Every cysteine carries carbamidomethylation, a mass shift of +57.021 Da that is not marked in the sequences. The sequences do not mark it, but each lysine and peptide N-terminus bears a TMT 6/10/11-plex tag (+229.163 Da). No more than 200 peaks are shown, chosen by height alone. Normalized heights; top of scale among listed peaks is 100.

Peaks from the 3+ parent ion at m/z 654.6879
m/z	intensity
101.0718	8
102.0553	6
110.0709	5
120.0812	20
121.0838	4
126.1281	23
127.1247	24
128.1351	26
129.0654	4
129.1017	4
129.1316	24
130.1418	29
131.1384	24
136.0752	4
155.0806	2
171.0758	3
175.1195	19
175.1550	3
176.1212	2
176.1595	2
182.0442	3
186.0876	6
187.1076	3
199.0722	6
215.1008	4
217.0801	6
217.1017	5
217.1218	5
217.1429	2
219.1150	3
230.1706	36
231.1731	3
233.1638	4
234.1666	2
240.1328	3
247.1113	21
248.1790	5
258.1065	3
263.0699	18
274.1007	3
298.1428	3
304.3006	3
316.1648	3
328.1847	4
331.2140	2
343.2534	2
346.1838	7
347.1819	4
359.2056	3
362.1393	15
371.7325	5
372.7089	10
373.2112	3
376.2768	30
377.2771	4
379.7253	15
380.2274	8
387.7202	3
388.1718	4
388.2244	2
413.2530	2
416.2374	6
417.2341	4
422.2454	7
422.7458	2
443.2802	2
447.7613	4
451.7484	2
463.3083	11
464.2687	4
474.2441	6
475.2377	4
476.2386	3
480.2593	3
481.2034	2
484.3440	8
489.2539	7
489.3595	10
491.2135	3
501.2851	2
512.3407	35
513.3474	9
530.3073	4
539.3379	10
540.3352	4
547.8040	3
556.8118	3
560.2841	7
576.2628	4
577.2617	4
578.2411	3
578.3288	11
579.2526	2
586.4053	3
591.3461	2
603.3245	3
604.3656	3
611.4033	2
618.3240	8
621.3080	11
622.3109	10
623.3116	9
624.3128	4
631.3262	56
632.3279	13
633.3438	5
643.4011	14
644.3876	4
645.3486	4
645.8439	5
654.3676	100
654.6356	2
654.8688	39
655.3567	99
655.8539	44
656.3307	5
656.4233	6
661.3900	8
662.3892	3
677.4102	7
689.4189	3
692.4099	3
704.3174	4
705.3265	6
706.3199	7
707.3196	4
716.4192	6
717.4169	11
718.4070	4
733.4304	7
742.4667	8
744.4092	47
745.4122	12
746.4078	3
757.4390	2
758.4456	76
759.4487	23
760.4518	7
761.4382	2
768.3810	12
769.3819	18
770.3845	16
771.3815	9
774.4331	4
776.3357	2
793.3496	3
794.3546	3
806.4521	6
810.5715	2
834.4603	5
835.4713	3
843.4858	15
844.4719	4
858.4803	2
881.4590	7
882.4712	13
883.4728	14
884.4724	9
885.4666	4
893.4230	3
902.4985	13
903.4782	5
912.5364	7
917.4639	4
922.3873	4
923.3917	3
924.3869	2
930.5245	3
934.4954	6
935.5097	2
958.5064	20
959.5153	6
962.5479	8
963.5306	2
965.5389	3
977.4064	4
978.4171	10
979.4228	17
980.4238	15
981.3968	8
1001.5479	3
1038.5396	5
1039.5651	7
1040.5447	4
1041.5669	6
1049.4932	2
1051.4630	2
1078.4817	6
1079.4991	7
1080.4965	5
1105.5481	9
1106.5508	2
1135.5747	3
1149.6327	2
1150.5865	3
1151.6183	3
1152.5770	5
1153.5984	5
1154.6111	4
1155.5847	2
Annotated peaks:
mz,ion
247.1113,y2
604.3656,y3
661.3900,y4
758.4456,y5
379.7253,y5++
489.2539,b3
560.2841,b4
631.3262,b5
744.4092,b6
843.4858,b7
958.5064,b8
1105.5481,b9
858.4803,b13++
716.4192,a6
258.1065,int. DAA
328.1847,int. IVD
362.1393,int. VDM(ox)
512.3407,int. PGK
230.1706,cleaved tag
126.1281,tag reporter
127.1247,tag reporter
128.1351,tag reporter
129.1316,tag reporter
130.1418,tag reporter
131.1384,tag reporter
231.1731,cleaved tag iso1
380.2274,y5++ iso1
513.3474,int. PGK iso1
632.3279,b5 iso1
662.3892,y4 iso1
745.4122,b6 iso1
759.4487,y5 iso1
760.4518,y5 iso2
959.5153,b8 iso1
1106.5508,b9 iso1
Candidate: SGDAAIVDM(ox)VPGKPM
Confidence: 99%
Alternative assignments: none close
PTMs: oxidation on M9
Molecular formula: C79[13C]8H146N18[15N]2O26S2
Precursor error: +2.6 ppm
Bond coverage: 11 of 14
Measured neutral mass: 1961.042 Da
Peptide ends: one end was not made by the enzyme
Residues whose order the peaks leave open: S1-D3, P14-M15

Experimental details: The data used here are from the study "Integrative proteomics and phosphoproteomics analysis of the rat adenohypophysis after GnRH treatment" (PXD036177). Source organism: Rattus norvegicus. Recorded for this sample: material: adenohypophysis; multiplexed conditions: negative control and GnRH (gonadorelin) treated. Peptides were generated by digestion with trypsin. MS instrument: Q Exactive HF | fragmentation: HCD.